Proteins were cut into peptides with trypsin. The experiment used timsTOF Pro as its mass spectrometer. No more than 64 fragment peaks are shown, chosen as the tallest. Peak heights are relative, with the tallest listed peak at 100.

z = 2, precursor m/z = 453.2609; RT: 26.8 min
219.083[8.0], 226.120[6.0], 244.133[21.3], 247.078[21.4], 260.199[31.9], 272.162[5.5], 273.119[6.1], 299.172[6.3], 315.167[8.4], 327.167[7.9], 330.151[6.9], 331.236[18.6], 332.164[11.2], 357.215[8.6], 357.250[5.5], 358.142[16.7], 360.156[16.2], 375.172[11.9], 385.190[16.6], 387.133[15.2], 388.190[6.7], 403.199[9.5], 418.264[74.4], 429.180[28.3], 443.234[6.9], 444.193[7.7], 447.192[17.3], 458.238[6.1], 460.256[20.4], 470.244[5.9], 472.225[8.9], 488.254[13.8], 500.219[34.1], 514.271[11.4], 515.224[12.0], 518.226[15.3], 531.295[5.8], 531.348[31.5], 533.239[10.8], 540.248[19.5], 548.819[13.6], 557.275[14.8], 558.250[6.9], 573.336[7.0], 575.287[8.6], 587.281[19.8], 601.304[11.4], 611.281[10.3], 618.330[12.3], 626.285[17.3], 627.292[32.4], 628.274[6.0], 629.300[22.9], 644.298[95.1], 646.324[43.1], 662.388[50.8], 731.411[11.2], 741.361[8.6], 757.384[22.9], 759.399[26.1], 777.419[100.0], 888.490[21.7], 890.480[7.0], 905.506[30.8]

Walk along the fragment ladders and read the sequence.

For the precursor at m/z 453.2609 in charge state 2+, the neutral mass is 904.507 Da.

y fragments, read from the C-terminus, starting with one water and one proton (19.018):
y2 260.199: +241.181 = a gap (could be K + L/I, in either order)
y3 331.236: +71.037 = A
y4 418.264: +87.028 = S
y5 531.348: +113.084 = L/I
y6 662.388: +131.040 = M
y7 777.419: +115.031 = D
From the final y ion to the whole peptide (MH+): 128.10 = K

b ladder, starting at 1.007 for a proton, read from the N-terminus:
b2 244.133: +243.126 = a gap (could be D + K, or R + S, in either order)
b3 375.172: +131.039 = M
b4 488.254: +113.082 = L/I
b5 575.287: +87.033 = S
b6 646.324: +71.037 = A
b7 759.399: +113.075 = L/I
From the last b ion to the whole peptide (MH+, less water): 128.10 = K

This spectrum was matched to KDMISALK, which has a computed mass of 904.505 Da. Caveat: nothing in these steps tells L from I.

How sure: very strong
Annotated peaks: 260.199 is y2 | 331.236 is y3 | 418.264 is y4 | 531.348 is y5 | 662.388 is y6 | 777.419 is y7 | 244.133 is b2 | 375.172 is b3 | 488.254 is b4 | 575.287 is b5 | 646.324 is b6 | 759.399 is b7 | 226.120 is b2-H2O | 358.142 is b3-NH3 | 470.244 is b4-H2O | 557.275 is b5-H2O | 558.250 is b5-NH3 | 629.300 is b6-NH3 | 460.256 is a4 | 618.330 is a6 | 731.411 is a7 | 272.162 is internal ISA | 332.164 is internal MIS | 360.156 is internal DMI | 403.199 is internal MISA | 447.192 is internal DMIS